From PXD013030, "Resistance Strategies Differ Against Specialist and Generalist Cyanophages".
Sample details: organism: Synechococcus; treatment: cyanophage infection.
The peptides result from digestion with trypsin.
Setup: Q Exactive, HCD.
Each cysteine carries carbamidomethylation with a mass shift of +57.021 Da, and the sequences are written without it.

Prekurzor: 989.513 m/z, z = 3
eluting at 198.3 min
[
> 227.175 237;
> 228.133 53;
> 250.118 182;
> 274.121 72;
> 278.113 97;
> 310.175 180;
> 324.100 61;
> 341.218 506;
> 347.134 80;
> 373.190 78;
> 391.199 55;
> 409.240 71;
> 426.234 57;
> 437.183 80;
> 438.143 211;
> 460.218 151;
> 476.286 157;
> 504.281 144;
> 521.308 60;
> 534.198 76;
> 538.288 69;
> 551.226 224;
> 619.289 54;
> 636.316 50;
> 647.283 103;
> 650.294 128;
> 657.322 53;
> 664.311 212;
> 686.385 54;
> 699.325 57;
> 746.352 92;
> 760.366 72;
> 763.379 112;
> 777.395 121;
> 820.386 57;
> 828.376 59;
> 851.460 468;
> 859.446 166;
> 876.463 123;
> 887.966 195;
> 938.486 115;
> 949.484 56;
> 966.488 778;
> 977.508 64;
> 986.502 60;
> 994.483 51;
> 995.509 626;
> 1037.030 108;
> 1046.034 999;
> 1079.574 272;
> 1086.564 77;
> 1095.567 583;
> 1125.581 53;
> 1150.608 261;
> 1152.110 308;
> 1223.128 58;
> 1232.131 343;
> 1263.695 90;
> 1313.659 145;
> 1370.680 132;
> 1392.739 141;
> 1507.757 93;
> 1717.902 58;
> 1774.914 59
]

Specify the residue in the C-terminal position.
Residue: lysine (K).

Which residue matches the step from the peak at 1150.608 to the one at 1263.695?
A difference of 113.087 is observed; it matches leucine or isoleucine (L/I), residue mass 113.084.

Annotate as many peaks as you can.
310.175: y2; 409.240: y3; 538.288: y4; 851.460: y7; 426.234: y7^2; 966.488: y8; 1079.574: y9; 1150.608: y10; 1263.695: y11; 1392.739: y12; 1507.757: y13; 1717.902: y15; 859.446: y15^2; 1774.914: y16; 887.966: y16^2; 938.486: y17^2; 995.509: y19^2; 1046.034: y20^2; 1095.567: y21^2; 1152.110: y22^2; 1232.131: y23^2; 1313.659: y24^2; 1370.680: y25^2; 227.175: b2; 341.218: b3; 504.281: b4; 664.311: b5; 777.395: b6; 876.463: b7; 977.508: b8; 986.502: y19-H2O^2; 1037.030: y20-H2O^2; 1086.564: y21-H2O^2; 1223.128: y23-H2O^2; 647.283: b5-NH3; 760.366: b6-NH3; 476.286: a4; 636.316: a5; 228.133: IN internal; 250.118: NY-CO internal; 274.121: CL internal; 278.113: NY internal; 324.100: YC internal; 373.190: CLV internal; 391.199: INY internal; 437.183: YCL internal; 438.143: NYC internal; 551.226: INYC internal

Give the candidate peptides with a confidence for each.
LINYCLVTGGTGPLDELAIN[Deamidated]GQKEVYK, high, 99%

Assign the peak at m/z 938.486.
That peak, m/z 938.486, is y17^2: the last 17 residues (TGPLDELAINGQKEVYK), charge 2+.